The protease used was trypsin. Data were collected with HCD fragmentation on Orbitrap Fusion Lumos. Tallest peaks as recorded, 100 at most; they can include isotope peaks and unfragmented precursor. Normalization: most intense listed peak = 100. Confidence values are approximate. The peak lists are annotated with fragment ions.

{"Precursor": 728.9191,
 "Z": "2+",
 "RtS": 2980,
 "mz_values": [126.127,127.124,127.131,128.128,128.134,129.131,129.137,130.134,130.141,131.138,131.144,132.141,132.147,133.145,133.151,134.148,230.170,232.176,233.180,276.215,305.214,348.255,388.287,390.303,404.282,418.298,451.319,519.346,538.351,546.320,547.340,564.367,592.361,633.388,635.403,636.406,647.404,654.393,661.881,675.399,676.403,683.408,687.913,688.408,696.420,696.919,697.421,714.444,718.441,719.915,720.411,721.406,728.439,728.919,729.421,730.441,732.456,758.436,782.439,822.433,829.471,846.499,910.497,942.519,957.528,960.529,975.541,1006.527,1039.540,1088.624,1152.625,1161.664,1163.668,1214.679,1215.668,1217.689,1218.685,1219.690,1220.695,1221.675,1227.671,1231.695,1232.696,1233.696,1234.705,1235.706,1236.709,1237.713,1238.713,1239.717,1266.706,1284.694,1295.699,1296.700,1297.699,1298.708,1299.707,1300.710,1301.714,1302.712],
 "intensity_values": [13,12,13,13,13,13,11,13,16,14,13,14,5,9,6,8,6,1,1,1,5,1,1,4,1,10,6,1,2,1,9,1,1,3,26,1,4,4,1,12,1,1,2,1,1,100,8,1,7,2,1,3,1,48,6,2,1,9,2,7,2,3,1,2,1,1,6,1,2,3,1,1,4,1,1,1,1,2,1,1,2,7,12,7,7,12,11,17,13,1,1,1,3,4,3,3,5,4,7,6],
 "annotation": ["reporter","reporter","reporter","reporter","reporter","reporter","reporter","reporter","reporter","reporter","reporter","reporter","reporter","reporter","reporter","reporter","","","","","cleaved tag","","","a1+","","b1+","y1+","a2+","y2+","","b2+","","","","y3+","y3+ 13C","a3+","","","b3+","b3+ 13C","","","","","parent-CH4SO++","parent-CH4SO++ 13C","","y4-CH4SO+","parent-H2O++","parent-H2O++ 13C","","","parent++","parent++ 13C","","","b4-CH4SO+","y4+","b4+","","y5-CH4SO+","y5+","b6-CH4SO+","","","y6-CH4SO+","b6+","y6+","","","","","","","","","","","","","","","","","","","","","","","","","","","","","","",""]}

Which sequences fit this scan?
[TMTpro]-LEQM[Oxidation]PSK[TMTpro] (prob. 99%)

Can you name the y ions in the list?
y1, y2, y3, y4, y5 and y6.